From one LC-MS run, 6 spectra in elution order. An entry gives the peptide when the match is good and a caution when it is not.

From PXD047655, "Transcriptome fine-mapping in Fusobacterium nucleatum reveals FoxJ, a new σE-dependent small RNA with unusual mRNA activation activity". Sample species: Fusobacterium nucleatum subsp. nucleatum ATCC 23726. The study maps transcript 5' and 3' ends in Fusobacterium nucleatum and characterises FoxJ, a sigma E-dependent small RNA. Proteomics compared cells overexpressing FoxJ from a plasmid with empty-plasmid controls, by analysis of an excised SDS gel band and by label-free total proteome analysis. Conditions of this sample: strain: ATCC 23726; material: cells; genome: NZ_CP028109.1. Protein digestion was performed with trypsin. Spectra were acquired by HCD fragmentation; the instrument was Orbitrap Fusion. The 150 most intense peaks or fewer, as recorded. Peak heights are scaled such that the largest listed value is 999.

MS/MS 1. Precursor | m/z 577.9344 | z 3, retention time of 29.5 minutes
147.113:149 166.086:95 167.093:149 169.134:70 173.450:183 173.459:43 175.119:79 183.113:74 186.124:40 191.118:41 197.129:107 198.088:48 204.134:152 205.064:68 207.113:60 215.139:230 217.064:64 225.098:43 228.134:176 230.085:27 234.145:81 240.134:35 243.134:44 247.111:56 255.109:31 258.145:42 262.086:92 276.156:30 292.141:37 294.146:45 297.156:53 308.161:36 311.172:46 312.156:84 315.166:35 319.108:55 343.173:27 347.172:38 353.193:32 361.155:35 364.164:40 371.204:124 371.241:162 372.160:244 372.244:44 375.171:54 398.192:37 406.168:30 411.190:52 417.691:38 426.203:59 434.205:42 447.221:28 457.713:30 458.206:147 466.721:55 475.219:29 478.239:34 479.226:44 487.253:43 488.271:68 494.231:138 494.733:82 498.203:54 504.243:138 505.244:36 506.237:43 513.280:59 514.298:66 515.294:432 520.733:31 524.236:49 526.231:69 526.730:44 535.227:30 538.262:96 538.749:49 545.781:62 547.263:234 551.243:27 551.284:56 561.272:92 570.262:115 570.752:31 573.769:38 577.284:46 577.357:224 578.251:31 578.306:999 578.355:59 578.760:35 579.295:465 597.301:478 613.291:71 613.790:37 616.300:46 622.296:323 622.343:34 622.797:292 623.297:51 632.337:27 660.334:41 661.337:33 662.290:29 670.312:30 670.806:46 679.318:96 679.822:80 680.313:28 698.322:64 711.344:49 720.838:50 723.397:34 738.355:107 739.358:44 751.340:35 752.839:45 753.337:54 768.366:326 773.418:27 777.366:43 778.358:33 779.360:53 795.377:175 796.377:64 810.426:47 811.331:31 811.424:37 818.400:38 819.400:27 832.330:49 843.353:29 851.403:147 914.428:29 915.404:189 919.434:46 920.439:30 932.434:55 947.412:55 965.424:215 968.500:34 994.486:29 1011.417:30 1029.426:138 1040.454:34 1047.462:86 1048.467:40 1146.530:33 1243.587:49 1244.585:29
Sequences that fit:
  GAVM(+15.99)NPVDHPH(+57.02)GGGEGK | 0.60
Peak identities:
147.11 y1
167.09 y3++
186.12 y2-H2O
204.13 y2
228.13 b3
311.17 b4-CH4SO
312.16 int. PVD
315.17 y3-H2O
361.16 int. VM(+15.99)N
375.17 b4
398.19 y8++
447.22 y5
457.71 y9-H2O++
458.21 y9-NH3++
466.72 y9++
504.24 y6
505.24 y6 isotope
524.24 y10++
573.77 y11++
613.29 y12-H2O++
613.79 y12-H2O++ isotope
622.30 y12++
622.80 y12++ isotope
623.30 y12++ 2nd isotope
670.31 y13-H2O++
670.81 y13-NH3++
679.32 y13++
679.82 y13++ isotope
680.31 y7-H2O
698.32 y7
720.84 y14-CH4SO++
752.84 y14++
753.34 y14++ isotope
777.37 y8-H2O
795.38 y8
796.38 y8 isotope
914.43 y9-H2O
915.40 y9-NH3
932.43 y9
1047.46 y10
1048.47 y10 isotope
1146.53 y11
1243.59 y12
1244.59 y12 isotope

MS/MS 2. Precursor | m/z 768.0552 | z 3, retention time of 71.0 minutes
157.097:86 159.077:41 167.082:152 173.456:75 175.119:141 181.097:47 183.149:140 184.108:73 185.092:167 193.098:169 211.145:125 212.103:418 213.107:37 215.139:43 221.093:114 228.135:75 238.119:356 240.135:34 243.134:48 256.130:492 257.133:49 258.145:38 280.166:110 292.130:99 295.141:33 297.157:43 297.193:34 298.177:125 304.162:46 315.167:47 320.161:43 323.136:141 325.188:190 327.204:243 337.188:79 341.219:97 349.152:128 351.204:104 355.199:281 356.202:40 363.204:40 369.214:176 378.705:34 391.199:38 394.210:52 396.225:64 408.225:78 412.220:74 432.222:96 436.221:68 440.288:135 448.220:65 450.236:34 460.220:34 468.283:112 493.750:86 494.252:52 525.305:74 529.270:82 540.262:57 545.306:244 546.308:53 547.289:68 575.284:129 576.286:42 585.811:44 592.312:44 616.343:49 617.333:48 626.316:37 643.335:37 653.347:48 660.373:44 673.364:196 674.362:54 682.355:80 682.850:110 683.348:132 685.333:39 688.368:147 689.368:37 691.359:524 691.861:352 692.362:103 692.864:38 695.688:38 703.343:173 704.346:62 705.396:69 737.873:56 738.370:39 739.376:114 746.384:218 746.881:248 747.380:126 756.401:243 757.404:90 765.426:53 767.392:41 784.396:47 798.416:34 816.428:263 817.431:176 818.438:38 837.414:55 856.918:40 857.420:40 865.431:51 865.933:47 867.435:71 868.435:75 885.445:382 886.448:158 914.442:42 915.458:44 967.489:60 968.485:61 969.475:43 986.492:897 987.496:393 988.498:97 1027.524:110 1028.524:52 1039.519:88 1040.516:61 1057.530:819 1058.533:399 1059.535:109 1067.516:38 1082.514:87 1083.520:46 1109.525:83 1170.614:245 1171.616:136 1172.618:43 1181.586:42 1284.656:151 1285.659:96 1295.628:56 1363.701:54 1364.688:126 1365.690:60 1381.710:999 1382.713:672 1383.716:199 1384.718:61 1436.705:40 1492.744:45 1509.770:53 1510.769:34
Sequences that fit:
  IPSAVGYQPNLATEM(+57.02)GALQER | 0.65
  IPSAVGYQPNLATE(+57.02)MGALQER | 0.10
Peak identities, assuming the first:
175.12 y1
183.15 a2
211.15 b2
280.17 b3-H2O
298.18 b3
304.16 y2
337.19 y6++
341.22 a4
351.20 b4-H2O
369.21 b4
432.22 y3
440.29 a5
468.28 b5
525.31 b6
545.31 y4
546.31 y4 isotope
616.34 y5
660.37 a7
673.36 y6
674.36 y6 isotope
688.37 b7
689.37 b7 isotope
798.42 b8-H2O
816.43 b8
817.43 b8 isotope
818.44 b8 2nd isotope
1027.52 b10
1028.52 b10 isotope

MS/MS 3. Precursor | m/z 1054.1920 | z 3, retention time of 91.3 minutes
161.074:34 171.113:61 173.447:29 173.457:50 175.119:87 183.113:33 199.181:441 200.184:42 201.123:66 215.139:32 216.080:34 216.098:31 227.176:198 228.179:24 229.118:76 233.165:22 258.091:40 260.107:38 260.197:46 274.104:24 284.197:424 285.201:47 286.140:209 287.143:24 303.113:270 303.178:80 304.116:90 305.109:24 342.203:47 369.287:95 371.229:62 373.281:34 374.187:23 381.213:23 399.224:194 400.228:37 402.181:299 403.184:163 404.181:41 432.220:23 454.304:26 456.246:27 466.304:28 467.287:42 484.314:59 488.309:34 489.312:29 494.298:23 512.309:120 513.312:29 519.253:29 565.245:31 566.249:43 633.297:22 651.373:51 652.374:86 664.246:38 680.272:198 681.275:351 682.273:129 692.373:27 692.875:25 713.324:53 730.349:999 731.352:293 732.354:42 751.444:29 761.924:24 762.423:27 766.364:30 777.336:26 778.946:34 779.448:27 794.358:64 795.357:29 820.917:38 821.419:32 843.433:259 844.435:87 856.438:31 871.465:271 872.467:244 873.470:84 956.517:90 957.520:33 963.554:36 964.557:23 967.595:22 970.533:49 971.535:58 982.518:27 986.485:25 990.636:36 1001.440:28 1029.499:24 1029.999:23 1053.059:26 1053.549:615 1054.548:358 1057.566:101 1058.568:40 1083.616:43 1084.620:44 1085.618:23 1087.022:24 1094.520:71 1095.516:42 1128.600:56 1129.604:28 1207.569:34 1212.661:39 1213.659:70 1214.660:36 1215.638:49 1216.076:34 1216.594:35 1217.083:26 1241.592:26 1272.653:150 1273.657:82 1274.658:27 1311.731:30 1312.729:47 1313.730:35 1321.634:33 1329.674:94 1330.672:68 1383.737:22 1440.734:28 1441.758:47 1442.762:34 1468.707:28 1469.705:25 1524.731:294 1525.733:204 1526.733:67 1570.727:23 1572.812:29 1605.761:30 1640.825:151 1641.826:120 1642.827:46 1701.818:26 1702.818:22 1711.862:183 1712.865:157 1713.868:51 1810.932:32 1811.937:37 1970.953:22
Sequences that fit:
  IIGIDLGTTNSC(+57.02)VAVM(+57.02)EGGSATIIPNSEGAR | 0.50
Peak identities:
175.12 y1
199.18 a2
200.18 a2 isotope
216.10 int. GSA
227.18 b2
228.18 b2 isotope
274.10 int. SEG
284.20 b3
285.20 b3 isotope
286.14 int. GID
287.14 int. GID isotope
303.18 y3
342.20 int. IDL
399.22 int. IGID
400.23 int. IGID isotope
404.18 int. TTNS
432.22 y4
484.31 a5
494.30 b5-H2O
512.31 b5
513.31 b5 isotope
519.25 y5
633.30 y6
713.32 y7-NH3
730.35 y7
731.35 y7 isotope
732.35 y7 2nd isotope
843.43 y8
844.44 y8 isotope
956.52 y9
957.52 y9 isotope
1029.50 y20-H2O++
1030.00 y20-H2O++ isotope
1057.57 y10
1058.57 y10 isotope
1128.60 y11
1129.60 y11 isotope
1215.64 y12
1272.65 y13
1273.66 y13 isotope
1274.66 y13 2nd isotope
1329.67 y14
1330.67 y14 isotope

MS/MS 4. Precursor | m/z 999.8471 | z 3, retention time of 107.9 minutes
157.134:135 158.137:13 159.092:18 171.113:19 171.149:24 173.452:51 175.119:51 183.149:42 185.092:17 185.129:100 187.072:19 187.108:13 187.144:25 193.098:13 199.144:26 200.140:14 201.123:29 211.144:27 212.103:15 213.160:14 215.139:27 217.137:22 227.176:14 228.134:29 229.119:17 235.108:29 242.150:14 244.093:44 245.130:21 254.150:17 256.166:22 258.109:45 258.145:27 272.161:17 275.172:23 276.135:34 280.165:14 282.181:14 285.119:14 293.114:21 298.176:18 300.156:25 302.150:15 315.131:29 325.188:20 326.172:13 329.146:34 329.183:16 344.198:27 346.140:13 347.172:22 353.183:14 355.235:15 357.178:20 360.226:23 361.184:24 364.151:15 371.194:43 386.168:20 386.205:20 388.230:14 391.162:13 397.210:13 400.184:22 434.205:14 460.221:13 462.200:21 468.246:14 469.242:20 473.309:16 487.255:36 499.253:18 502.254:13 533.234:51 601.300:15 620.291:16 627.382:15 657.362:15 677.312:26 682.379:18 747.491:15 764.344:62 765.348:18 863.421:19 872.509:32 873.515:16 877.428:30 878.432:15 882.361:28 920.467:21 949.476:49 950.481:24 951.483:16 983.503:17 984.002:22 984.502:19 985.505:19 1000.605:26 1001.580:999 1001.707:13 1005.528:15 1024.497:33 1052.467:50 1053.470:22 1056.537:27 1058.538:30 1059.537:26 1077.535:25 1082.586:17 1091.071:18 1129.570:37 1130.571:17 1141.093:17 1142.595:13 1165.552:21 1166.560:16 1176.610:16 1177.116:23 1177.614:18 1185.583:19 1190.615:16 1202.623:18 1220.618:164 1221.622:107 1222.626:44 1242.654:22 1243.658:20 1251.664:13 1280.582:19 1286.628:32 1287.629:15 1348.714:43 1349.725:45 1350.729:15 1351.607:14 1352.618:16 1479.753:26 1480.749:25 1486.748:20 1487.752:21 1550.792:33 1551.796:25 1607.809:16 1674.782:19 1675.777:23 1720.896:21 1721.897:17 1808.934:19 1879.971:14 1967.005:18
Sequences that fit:
  AIADAGFATTISASGLAMKPVFISGSEEQK | 0.99
Calculated monoisotopic mass: 2996.5165 Da | Mass error: +1.0 ppm | Termini: one end was not made by the enzyme
Peak identities:
157.13 a2
158.14 a2 isotope
185.13 b2
242.15 int. GLA
244.09 int. DAG
254.15 int. ISA-H2O
256.17 b3
258.11 int. ADA
258.15 y2-NH3
272.16 int. ISA
275.17 y2
276.14 int. AGF
300.16 int. IAD
315.13 int. ADAG
329.18 int. ASGL
344.20 int. PVF
347.17 int. AGFA
353.18 b4-H2O
371.19 b4
386.21 y3-H2O
391.16 int. DAGF
499.25 b6
620.29 y5
677.31 y6
764.34 y7
765.35 y7 isotope
877.43 y8
878.43 y8 isotope
983.50 y19++
984.00 y19++ isotope
984.50 y19++ 2nd isotope
1024.50 y9
1141.09 y22++
1176.61 y23++
1177.12 y23++ isotope
1177.61 y23++ 2nd isotope
1190.62 b13
1220.62 y11
1221.62 y11 isotope
1222.63 y11 2nd isotope
1348.71 y12
1349.73 y12 isotope
1350.73 y12 2nd isotope
1479.75 y13
1480.75 y13 isotope
1550.79 y14
1551.80 y14 isotope
1720.90 y16
1721.90 y16 isotope

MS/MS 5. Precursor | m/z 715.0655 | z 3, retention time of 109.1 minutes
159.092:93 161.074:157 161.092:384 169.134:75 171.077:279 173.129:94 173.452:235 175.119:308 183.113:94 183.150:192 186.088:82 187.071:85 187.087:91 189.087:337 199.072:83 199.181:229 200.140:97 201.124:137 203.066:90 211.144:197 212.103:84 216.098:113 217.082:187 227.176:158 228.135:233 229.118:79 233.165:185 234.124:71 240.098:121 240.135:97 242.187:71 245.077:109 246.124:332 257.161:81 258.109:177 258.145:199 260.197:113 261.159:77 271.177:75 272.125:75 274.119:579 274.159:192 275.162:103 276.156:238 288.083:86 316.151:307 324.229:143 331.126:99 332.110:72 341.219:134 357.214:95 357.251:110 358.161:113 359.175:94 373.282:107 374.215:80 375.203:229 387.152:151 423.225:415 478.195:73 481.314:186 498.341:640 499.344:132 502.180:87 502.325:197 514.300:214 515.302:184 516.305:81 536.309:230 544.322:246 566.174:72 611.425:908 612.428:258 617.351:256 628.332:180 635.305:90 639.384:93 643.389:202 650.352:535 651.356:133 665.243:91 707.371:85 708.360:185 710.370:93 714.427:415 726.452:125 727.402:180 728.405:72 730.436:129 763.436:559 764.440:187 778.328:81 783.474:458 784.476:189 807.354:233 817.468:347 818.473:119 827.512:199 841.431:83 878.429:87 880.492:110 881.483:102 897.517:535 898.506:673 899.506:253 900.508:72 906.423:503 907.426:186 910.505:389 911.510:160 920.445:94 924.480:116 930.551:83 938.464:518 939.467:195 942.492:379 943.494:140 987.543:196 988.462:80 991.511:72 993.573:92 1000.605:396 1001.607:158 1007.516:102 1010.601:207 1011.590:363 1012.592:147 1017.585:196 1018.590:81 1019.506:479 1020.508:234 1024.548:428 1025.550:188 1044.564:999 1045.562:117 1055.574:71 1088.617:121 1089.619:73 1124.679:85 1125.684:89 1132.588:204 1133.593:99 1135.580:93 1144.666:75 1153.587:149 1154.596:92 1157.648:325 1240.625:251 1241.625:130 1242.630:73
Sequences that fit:
  KAGIEEVSQLASLSLN(+0.98)ELLK | 0.90
Calculated monoisotopic mass: 2142.1784 Da | Mass error: -1.7 ppm
Peak identities:
183.11 b2-NH3
200.14 b2
240.14 b3-NH3
257.16 b3
260.20 y2
373.28 y3
502.33 y4
617.35 y5
628.33 b6
710.37 b7-NH3
727.40 b7
728.41 b7 isotope
730.44 y6
817.47 y7
818.47 y7 isotope
924.48 b9-H2O
930.55 y8
942.49 b9
943.49 b9 isotope
1017.59 y9
1018.59 y9 isotope
1055.57 b10
1088.62 y10
1089.62 y10 isotope
Likely also present: IKDYDGDVLIINGDIPLIR (3+, m/z 714.73): y1 175.12, b2 242.19, b3 357.21, y4 498.34, y5 611.43, b5 635.31, y6 726.45, y7 783.47, b7 807.35, y8 897.52, b8 906.42, y9 1010.60, b9 1019.51, b10 1132.59

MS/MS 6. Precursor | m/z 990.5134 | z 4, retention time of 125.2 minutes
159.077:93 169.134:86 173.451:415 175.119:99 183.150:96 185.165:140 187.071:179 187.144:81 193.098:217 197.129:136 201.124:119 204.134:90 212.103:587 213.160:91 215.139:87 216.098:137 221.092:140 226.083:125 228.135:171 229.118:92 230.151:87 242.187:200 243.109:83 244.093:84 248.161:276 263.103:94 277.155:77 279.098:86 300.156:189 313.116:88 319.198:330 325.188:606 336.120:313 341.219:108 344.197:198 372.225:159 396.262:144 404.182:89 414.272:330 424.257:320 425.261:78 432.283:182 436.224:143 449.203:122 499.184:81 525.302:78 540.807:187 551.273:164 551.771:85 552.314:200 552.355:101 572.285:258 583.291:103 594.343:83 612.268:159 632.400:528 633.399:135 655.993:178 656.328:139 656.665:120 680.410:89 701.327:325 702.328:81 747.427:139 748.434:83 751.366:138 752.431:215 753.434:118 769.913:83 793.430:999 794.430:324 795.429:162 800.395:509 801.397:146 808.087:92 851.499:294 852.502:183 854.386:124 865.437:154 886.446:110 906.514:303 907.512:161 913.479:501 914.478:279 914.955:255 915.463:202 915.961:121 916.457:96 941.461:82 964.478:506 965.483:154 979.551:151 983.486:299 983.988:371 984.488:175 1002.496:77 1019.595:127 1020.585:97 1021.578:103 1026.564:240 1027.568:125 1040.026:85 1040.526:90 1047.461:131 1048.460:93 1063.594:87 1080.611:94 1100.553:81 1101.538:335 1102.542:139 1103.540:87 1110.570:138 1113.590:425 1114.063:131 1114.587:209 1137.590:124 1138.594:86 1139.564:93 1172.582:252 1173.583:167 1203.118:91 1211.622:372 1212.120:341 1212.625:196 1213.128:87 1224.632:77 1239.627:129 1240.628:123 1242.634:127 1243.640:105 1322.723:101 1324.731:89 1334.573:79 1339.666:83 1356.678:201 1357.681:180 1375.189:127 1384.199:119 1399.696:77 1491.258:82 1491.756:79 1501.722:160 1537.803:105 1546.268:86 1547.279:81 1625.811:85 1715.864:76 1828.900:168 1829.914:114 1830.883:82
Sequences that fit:
  DAIKPNLVQTLENTPVFIHGGPFANIAHGC(+57.02)N(+0.98)SILATK | 0.99
Calculated monoisotopic mass: 3958.0411 Da | Mass error: -4.2 ppm
Peak identities:
159.08 a2
187.07 b2
212.10 int. GGP
230.15 y2-H2O
248.16 y2
300.16 b3
319.20 y3
325.19 int. PNL
341.22 int. LVQ
344.20 int. PVF
414.27 y4-H2O
424.26 int. PNLV
425.26 int. PNLV isotope
432.28 y4
525.30 b5
540.81 b10++
551.27 y10++
551.77 y10++ isotope
552.31 int. PNLVQ
594.34 int. PVFIH
632.40 y6
633.40 y6 isotope
655.99 y19+++
656.33 y19+++ isotope
656.67 y19+++ 2nd isotope
747.43 y7
748.43 y7 isotope
752.43 b7
753.43 b7 isotope
800.40 y15-H2O++
808.09 y23+++
851.50 b8
852.50 b8 isotope
886.45 y17++
914.96 y18++
915.46 y18++ isotope
915.96 y18++ 2nd isotope
916.46 y18++ 3rd isotope
964.48 y9
965.48 y9 isotope
979.55 b9
983.49 y19++
983.99 y19++ isotope
984.49 y19++ 2nd isotope
1040.03 y20++
1040.53 y20++ isotope
1080.61 b10
1101.54 y10
1102.54 y10 isotope
1103.54 y10 2nd isotope
1172.58 y11
1173.58 y11 isotope
1211.62 y23++
1212.12 y23++ isotope
1212.63 y23++ 2nd isotope
1213.13 y23++ 3rd isotope
1322.72 b12
1399.70 y13
1546.27 y29-NH3++
1828.90 y18
1829.91 y18 isotope